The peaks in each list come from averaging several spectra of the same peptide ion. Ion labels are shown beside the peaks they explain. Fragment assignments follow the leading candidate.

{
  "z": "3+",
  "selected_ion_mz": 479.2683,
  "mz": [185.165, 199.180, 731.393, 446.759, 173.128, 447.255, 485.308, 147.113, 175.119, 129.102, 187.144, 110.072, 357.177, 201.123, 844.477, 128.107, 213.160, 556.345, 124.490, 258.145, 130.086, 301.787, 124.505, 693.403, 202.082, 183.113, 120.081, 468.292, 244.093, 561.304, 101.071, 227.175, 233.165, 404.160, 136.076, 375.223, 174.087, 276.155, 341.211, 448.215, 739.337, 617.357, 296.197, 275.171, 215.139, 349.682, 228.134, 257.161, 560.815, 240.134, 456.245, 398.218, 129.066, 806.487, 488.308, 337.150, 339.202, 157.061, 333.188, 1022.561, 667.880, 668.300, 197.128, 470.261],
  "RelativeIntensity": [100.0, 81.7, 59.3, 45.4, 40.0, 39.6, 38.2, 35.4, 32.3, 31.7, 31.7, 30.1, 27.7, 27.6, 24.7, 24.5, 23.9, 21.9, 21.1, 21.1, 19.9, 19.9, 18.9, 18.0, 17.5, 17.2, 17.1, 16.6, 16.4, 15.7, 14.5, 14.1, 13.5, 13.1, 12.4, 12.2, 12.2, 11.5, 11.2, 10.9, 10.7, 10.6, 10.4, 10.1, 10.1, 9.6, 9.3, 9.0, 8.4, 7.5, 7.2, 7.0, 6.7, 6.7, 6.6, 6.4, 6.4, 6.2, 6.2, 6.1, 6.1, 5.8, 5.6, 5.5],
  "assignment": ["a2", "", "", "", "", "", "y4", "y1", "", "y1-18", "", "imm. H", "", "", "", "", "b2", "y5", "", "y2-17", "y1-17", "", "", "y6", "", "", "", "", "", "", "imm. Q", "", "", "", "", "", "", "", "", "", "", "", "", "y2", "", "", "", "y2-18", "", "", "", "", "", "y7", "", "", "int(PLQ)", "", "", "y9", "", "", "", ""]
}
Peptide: VLNSSELHAPLQK
Estimated probability: 99%
Mods: none
Theoretical neutral mass: 1434.7831 Da
Explained intensity: 32%
Cleavages seen: 8 of 12
Protein match: D-alanyl-D-alanine carboxypeptidase DacA (dacA, P0AEB2)
Location: 342-354
Order not fixed by the main ion series: V1-L2, N3-S4, S5-E6, P10-L11

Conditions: The biological source of the sample is Escherichia coli. Acquired with HCD fragmentation.